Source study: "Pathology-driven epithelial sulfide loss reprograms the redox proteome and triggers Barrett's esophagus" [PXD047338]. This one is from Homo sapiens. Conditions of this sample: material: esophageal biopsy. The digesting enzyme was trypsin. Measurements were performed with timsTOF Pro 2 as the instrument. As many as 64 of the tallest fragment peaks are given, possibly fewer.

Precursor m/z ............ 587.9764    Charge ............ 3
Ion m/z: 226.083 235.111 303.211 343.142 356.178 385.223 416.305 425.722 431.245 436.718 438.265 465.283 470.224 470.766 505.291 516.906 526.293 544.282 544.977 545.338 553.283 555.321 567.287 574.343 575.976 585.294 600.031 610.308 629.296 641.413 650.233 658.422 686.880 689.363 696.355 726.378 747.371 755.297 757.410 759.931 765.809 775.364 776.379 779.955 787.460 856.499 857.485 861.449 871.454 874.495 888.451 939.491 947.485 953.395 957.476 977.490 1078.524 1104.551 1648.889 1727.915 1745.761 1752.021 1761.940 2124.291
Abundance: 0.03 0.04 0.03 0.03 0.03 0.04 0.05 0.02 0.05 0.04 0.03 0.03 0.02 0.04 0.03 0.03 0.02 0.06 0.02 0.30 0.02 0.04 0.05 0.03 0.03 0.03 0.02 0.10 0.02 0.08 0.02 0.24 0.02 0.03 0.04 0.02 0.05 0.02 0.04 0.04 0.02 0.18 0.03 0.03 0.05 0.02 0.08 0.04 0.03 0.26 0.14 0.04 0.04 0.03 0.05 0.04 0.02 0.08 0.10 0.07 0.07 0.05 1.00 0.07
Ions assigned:
| m/z | ion |
|---|---|
| 1761.940 | p |
| 545.338 | y4 |
| 874.495 | y7 |
| 658.422 | y5 |
| 775.364 | b6 |
| 888.451 | b7 |
| 747.371 | a6 |
| 957.476 | b8-H2O |
| 787.460 | y6 |
| 385.223 | y6-H2O²⁺ |
| 759.931 | y12²⁺ |
| 303.211 | y2 |
| 226.083 | b2-H2O |
| 856.499 | y7-H2O |
Putative peptide: ENIRDFLSELELKR
Confidence: high
Modifications: none
Elemental formula: C77H128N22O25
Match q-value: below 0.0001
Taxon: Homo sapiens
Residues the ladder does not order: E1-N2, I3-F6, E11-L12, K13-R14